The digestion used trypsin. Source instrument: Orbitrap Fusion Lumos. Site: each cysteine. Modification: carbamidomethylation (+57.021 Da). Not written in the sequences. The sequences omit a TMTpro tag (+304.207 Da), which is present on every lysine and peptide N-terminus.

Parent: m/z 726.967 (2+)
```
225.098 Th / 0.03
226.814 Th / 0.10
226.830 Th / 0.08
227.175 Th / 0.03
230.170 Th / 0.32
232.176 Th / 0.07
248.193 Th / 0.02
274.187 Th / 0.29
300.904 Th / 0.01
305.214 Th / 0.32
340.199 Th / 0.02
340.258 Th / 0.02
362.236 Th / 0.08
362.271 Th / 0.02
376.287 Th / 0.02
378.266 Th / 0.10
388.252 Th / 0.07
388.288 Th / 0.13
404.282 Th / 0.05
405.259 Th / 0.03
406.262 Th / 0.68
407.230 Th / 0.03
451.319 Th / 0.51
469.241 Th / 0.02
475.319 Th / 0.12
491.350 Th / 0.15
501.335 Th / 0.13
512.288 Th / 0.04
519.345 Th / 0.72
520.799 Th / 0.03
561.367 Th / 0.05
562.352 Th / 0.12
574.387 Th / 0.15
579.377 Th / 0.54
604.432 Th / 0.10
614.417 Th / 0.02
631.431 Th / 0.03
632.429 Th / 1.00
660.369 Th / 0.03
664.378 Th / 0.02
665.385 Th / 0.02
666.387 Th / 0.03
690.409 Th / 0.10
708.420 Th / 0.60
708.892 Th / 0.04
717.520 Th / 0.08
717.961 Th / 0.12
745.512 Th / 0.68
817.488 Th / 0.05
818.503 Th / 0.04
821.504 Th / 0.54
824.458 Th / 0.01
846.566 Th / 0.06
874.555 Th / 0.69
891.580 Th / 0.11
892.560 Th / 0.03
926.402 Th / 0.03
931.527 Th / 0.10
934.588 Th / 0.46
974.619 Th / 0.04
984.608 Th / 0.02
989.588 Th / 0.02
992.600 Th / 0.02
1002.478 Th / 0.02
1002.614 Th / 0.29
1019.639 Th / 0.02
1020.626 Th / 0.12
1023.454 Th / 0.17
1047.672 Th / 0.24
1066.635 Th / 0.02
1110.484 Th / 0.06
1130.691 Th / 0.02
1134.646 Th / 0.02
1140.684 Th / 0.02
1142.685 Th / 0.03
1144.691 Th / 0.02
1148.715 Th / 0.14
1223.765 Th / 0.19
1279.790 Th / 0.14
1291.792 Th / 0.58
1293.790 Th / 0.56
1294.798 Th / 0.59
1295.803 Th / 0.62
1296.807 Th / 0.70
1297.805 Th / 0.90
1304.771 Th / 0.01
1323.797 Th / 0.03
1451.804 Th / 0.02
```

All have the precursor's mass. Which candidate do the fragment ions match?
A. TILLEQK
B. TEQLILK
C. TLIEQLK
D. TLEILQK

The answer is A, TILLEQK.

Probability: 0.99
Assignments: 227.175 [internal IL]; 305.214 [whole tag]; 340.258 [internal ILL]; 378.266 [a1]; 406.262 [b1]; 451.319 [y1]; 491.350 [a2]; 501.335 [b2-18]; 519.345 [b2]; 561.367 [y2-18]; 562.352 [y2-17]; 579.377 [y2]; 604.432 [a3]; 614.417 [b3-18]; 632.429 [b3]; 690.409 [y3-18]; 708.420 [y3]; 717.520 [a4]; 717.961 [precursor-18(2+)]; 745.512 [b4]; 821.504 [y4]; 846.566 [a5]; 874.555 [b5]; 934.588 [y5]; 974.619 [a6]; 984.608 [b6-18]; 1002.614 [b6]; 1047.672 [y6]